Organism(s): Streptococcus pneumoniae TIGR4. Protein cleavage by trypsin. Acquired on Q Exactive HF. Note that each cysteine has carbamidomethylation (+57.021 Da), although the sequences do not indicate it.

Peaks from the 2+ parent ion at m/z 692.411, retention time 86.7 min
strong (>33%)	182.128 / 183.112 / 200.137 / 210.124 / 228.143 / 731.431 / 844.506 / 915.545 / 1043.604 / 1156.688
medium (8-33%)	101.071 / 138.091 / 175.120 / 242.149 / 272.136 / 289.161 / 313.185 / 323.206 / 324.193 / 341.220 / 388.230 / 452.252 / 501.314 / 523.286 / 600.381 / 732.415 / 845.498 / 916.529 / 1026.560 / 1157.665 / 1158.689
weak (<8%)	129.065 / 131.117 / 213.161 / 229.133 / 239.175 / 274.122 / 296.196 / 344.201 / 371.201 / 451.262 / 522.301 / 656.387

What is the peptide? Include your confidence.
QVIQALMVLVNR (99%)

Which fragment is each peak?
101.071 = a1, 175.120 = y1, 200.137 = a2, 210.124 = b2-H2O, 213.161 = VI internal, 242.149 = IQ internal, 272.136 = y2-NH3, 289.161 = y2, 313.185 = IQA internal, 323.206 = b3-H2O, 324.193 = b3-NH3, 341.220 = b3, 344.201 = LMV internal, 371.201 = y3-NH3, 388.230 = y3, 451.262 = b4-H2O, 452.252 = b4-NH3, 501.314 = y4, 522.301 = y9^2, 523.286 = b5-NH3, 600.381 = y5, 731.431 = y6, 844.506 = y7, 915.545 = y8, 1043.604 = y9, 1156.688 = y10

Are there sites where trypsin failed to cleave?
None were missed.